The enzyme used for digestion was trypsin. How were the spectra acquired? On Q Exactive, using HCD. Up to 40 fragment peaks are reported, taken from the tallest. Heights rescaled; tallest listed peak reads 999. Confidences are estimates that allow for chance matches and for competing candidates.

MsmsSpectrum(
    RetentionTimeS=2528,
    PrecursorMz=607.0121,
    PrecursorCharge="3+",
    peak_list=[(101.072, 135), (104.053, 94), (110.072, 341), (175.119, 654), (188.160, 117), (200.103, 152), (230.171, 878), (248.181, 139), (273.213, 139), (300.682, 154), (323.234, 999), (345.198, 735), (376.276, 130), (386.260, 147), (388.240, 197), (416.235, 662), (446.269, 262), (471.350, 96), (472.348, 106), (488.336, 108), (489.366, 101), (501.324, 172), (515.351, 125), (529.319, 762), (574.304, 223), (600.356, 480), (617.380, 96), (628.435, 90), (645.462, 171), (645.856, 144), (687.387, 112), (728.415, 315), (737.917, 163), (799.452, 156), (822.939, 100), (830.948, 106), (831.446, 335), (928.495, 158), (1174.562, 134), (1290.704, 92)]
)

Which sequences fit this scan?
(tmt)-DAIAQAEMDLK(tmt)R, 99%

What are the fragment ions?
- 323.234: y3 2+
- 230.171: intact tag
- 529.319: b3
- 345.198: b1
- 416.235: b2
- 175.119: y1
- 600.356: b4
- 728.415: b5
- 446.269: y5 2+
- 388.240: a2
- 501.324: a3
- 645.462: y3
- 737.917: y11 2+
- 928.495: b7
- 799.452: b6
- 200.103: internal AQ
- 645.856: y9 2+
- 101.072: immonium Q
- 1174.562: b9
- 515.351: y2-NH3
- 471.350: internal LK(tmt)
- 104.053: immonium M
- 1290.704: y9
- 628.435: y3-NH3